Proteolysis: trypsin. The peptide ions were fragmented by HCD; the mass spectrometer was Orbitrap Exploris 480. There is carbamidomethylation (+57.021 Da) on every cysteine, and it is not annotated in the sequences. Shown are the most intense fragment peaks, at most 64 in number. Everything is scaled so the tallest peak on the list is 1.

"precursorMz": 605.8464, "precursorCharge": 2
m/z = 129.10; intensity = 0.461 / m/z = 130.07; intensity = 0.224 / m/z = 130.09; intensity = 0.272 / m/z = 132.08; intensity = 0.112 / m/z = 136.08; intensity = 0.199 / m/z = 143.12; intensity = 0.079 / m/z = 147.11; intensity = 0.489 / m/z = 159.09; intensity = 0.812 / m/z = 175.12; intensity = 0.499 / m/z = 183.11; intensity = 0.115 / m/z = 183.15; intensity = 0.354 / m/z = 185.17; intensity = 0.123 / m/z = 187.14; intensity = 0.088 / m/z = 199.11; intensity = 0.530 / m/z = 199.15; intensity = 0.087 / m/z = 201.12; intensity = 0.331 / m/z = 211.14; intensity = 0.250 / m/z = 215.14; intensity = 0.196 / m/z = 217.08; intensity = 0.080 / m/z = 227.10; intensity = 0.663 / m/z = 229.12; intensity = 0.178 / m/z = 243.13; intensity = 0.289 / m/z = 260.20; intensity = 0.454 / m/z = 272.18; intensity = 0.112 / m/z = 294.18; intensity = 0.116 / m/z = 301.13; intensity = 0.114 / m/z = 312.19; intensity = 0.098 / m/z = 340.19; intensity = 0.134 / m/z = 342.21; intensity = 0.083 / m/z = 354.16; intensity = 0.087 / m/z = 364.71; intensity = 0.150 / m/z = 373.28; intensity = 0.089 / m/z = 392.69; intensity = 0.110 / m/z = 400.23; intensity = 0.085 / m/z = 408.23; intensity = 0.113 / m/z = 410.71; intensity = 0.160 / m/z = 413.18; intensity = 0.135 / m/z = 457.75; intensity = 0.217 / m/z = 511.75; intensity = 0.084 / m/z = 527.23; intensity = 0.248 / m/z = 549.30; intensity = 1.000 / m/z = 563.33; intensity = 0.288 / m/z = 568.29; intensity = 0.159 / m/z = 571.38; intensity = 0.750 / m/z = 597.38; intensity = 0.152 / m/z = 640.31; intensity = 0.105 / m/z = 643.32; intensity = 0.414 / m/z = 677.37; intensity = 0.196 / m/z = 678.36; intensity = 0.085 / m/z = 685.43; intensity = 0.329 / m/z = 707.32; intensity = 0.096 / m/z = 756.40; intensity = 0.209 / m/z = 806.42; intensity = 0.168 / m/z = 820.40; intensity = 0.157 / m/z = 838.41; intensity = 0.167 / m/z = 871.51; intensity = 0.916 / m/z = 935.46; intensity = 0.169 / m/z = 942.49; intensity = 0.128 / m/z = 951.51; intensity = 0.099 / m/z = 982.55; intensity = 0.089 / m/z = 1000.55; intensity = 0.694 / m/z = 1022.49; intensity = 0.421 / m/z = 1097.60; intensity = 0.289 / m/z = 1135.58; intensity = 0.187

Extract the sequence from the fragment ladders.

The uncharged mass of the precursor at m/z 605.8464 (2+) is 1209.678 Da.

y series, read from the C-terminus, beginning at water plus a proton (19.018):
y1 147.11: +128.09 = K
y2 260.20: +113.09 = L/I
y3 373.28: +113.08 = L/I
y5 571.38: +198.10 = a gap that may be P + T (this step gives no order)
y6 685.43: +114.05 = N
y7 871.51: +186.08 = W
y8 1000.55: +129.04 = E
y9 1097.60: +97.05 = P
MH+ exceeds the last y ion by 113.09, corresponding to L/I

b series from the N-terminal end, starting value H+ (1.007):
b2 211.14: +210.13 = a gap that may be L/I + P (this step gives no order)
b3 340.19: +129.05 = E
b5 640.31: +300.12 = a gap that may be H + Y, or N + W (this step gives no order)
b7 838.41: +198.10 = a gap that may be P + T (this step gives no order)
Subtracting water and the last b ion from MH+: 354.26 = an open gap

These singly charged ions give only part of the sequence: LPEWN(198.10 Da)LLK. Mass does not tell L from I, so L stands for either.

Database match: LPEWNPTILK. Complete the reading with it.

PT weighs 198.100, for the gap of 198.10.
Calculated mass 1209.676 Da; observed 1209.678 Da.

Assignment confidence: secure
Peaks accounted for: 147.11 is y1, 260.20 is y2, 373.28 is y3, 571.38 is y5, 685.43 is y6, 871.51 is y7, 1000.55 is y8, 1097.60 is y9, 549.30 is y9^2+, 211.14 is b2, 340.19 is b3, 640.31 is b5, 838.41 is b7, 129.10 is y1-18, 130.09 is y1-17, 820.40 is b7-18, 183.15 is a2, 312.19 is a3, 187.14 is int. TI-28, 199.11 is int. PT, 215.14 is int. TI, 227.10 is int. PE, 301.13 is int. WN, 413.18 is int. PEW, 527.23 is int. PEWN, 159.09 is Imm-W